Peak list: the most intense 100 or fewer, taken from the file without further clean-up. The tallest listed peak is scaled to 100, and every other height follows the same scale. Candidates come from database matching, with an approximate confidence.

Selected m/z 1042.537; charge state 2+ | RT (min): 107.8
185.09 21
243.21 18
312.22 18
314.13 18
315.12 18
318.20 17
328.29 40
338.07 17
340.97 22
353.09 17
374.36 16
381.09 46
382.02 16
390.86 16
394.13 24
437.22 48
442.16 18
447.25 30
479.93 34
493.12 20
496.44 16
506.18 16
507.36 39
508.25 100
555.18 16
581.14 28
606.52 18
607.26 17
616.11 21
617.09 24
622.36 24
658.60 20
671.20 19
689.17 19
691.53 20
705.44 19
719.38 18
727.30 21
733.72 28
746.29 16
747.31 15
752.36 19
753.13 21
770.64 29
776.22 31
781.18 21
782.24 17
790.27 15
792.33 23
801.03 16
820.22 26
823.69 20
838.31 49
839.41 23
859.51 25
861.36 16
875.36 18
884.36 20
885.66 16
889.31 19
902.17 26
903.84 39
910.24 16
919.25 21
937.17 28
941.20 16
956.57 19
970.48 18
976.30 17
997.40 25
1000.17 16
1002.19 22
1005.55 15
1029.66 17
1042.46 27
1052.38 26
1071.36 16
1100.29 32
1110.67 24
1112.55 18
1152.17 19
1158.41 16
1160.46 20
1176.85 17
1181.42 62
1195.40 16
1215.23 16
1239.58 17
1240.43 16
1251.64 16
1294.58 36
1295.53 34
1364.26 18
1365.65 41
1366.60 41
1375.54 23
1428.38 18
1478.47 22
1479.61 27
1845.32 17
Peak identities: {"381.09": "y3", "479.93": "y4", "581.14": "y5", "781.18": "y7", "838.31": "y8", "1052.38": "y10", "1181.42": "y11", "1294.58": "y12", "1365.65": "y13", "1478.47": "y14", "328.29": "b3", "719.38": "b6", "790.27": "b7", "820.22": "y8-18", "185.09": "a2", "875.36": "a8", "382.02": "y3 isotope", "839.41": "y8 isotope", "1295.53": "y12 isotope", "1366.60": "y13 isotope"}
Match: VIDFMIALEDVGAETVFSK
P(correct): 0.99
Not ruled out: nothing close
Formula: C95H150N20O30S
Calculated monoisotopic mass: 2083.0547 Da
Bond coverage: 11 of 18
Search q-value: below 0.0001
Protein match: Glutaminase (glsA, D6GSL0)
Protein positions: 74-92

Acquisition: The sample was prepared from Filifactor alocis. The sample: material: cells; medium: fastidious anaerobe agar; time: 3 days; extract: tryptic digest (PreOmics iST). The peptides result from digestion with trypsin. The peptide ions were fragmented by HCD; the mass spectrometer was Orbitrap Fusion. Fragment tolerance: 0.5 m/z.